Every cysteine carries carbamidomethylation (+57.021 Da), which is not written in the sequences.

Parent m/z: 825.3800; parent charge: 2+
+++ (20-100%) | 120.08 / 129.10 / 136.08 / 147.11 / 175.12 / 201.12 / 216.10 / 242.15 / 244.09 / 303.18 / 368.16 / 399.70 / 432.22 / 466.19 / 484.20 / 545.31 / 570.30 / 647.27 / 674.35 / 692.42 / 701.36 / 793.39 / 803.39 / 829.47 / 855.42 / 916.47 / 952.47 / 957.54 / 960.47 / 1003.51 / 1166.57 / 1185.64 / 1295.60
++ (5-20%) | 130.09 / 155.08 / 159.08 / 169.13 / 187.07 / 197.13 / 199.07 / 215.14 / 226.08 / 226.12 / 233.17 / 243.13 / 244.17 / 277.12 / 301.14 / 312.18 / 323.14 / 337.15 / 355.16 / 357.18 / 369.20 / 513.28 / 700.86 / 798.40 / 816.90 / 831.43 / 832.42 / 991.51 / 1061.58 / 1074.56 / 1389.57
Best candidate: [Gln->pyro-Glu]-QDKEYSIEEIEAGR
Estimated probability: 90%
Modified residues: cyclisation to pyroglutamate on the N-terminus
Chemical formula: C70H108N18O28
Calculated monoisotopic mass: 1648.7580 Da
Source protein: Dysferlin (DYSF, O75923)
Organism: Homo sapiens
Residues the ladder does not order: Q1-K3, A12-G13
Annotation: y9 1003.51, y10 1166.57, y7 803.39, y1 175.12, b4 484.20, b4-H2O 466.19, imm. Y 136.08, y8 916.47, y5 545.31, y3 303.18, y6 674.35, b5 647.27, int. SI 201.12, y4 432.22, b3-H2O 337.15, b3 355.16, int. IE-CO 215.14, a2 199.07, int. IE 243.13

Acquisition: The sample was obtained from Homo sapiens. Sample details: material: colon mucosa biopsy (sigmoid); clinical group: ulcerative colitis (non-inflamed tissue); method: nanoLC C18, Q Exactive Plus, positive DDA, label-free. Note that fragmentation was by HCD.